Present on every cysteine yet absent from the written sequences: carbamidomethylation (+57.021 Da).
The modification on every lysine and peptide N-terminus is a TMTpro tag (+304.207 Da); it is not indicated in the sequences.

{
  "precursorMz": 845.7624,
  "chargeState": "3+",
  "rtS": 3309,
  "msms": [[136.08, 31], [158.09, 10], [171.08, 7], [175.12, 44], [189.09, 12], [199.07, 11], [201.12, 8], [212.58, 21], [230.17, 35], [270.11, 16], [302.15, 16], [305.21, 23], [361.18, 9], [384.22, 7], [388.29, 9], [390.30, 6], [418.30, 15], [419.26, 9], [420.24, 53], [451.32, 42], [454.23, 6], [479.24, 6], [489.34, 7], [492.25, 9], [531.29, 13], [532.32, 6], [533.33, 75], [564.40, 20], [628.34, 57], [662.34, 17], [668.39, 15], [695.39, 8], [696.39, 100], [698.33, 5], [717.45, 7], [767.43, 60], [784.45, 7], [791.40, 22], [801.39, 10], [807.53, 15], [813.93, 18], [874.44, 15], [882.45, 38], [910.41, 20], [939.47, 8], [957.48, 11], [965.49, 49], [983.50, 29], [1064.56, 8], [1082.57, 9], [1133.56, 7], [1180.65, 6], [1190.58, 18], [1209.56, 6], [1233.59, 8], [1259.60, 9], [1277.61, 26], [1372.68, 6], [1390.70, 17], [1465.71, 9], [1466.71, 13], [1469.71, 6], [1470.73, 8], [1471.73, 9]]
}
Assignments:
m/z 175.12: y1
m/z 361.18: y3
m/z 531.29: y5
m/z 628.34: y6
m/z 791.40: y7
m/z 420.24: b1
m/z 533.33: b2
m/z 696.39: b3
m/z 767.43: b4
m/z 158.09: y1-NH3
m/z 874.44: y8-CH4SO
m/z 1133.56: y11-CH4SO
m/z 1190.58: y12-CH4SO
m/z 1277.61: y13-CH4SO
m/z 1390.70: y14-CH4SO
m/z 965.49: b6-NH3
m/z 1064.56: b7-NH3
m/z 668.39: a3
m/z 201.12: int(TV)
m/z 454.23: int(PGIAD)
m/z 136.08: immonium Y
m/z 305.21: tag ion
Top candidate: DLYANTVLSGGTTM(+15.99)YPGIADR - 0.90
PTMs: oxidation on M14
Matched intensity: 55%
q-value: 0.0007
Neutral mass: 2534.265 Da
Stretches of unproven order: N5-M14, G17-I18, A19-D20

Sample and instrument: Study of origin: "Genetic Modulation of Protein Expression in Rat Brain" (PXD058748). This one is from Rattus norvegicus. Recorded for this sample: material: whole brain. enzyme=trypsin. The peptide ions were fragmented by HCD; the mass spectrometer was Orbitrap Fusion.